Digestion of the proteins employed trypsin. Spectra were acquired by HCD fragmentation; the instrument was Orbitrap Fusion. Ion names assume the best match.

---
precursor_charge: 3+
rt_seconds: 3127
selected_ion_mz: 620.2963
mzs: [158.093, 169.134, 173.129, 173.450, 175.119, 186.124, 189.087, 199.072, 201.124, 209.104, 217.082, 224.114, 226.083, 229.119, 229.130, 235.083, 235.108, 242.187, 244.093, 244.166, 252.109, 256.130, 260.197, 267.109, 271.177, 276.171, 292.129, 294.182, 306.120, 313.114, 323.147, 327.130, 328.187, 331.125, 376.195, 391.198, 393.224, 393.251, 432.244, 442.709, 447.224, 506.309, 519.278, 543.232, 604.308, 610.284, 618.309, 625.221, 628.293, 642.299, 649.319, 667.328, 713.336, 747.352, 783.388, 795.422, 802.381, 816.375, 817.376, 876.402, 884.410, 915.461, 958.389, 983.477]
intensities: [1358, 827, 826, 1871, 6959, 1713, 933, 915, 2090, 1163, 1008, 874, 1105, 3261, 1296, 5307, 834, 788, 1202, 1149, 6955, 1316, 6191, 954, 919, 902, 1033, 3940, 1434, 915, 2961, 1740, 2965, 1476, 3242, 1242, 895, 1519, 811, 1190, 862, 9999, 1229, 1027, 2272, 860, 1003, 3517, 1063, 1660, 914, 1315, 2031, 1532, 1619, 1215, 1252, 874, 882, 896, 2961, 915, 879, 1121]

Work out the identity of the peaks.
252.109	b2
260.197	y2
235.083	b2-NH3
323.147	b3
884.410	y7
713.336	b7
642.299	b6
747.352	y6
306.120	b3-NH3
391.198	AYGV internal
442.709	y7^2+
983.477	y8
292.129	AYG internal
543.232	b5
618.309	y5
876.402	b8
224.114	a2
242.187	y2-H2O

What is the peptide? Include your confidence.
NHAYGVAYVHENEDIK
Confidence: 99%
Other possibilities: -
Likely also present: DTNLKDEYIK (2+), giving b2 217.082, b3 331.125, y5 667.328, y6 795.422, b7 816.375